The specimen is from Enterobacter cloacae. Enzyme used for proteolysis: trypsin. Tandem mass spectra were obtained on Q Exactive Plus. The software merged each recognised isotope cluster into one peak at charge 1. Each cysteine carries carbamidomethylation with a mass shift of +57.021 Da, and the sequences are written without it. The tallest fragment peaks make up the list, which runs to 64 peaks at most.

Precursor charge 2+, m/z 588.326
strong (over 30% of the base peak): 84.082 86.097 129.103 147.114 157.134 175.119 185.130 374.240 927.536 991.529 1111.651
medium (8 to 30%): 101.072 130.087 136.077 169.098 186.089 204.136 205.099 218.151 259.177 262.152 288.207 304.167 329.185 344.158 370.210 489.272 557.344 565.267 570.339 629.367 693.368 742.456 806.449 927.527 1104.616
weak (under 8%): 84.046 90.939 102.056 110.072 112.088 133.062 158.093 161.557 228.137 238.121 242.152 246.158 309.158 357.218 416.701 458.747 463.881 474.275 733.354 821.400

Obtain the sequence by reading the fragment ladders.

Neutral mass 1174.637 Da (precursor m/z 588.326, 2+).

Start at 19.018 (water plus a proton) and follow the y series from the C-terminus:
y1 147.114: +128.096 = K
y2 218.151: +71.037 = A
y ion 565.267: +347.116 = a stretch of undetermined residues
y ion 693.368: +128.101 = K
y ion 806.449: +113.081 = L/I
y ion 991.529: +185.080 = maybe A + N, or G + Q; order not shown
y ion 1104.616: +113.087 = L/I
Interval from the last y ion to the full peptide (MH+): 71.03 = A

b fragments, read from the N-terminus, starting with one proton (1.007):
b2 185.130: +184.123 = maybe A + L/I; order not shown
b3 242.152: +57.022 = G
b4 370.210: +128.058 = Q

That gives ALGQLK{347.116}AK; these steps do not settle the rest. Each L may be isoleucine.

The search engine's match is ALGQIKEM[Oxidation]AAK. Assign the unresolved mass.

- EM[Oxidation]A: calculated 347.115, observed 347.116
Total: 1174.638 Da calculated, 1174.637 Da from the precursor.

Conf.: confident
Matched peaks:
84.05  imm E-H2O
84.08  imm K-NH3
86.10  imm L/I
101.07  imm Q
102.06  imm E
129.10  y1-H2O
130.09  y1-NH3
147.11  y1
157.13  a2
185.13  b2
218.15  y2
242.15  b3
370.21  b4
458.75  y8-H2O++
565.27  y5
629.37  y6-CH4SO
693.37  y6
806.45  y7
927.53  y9-CH4SO
991.53  y9
1104.62  y10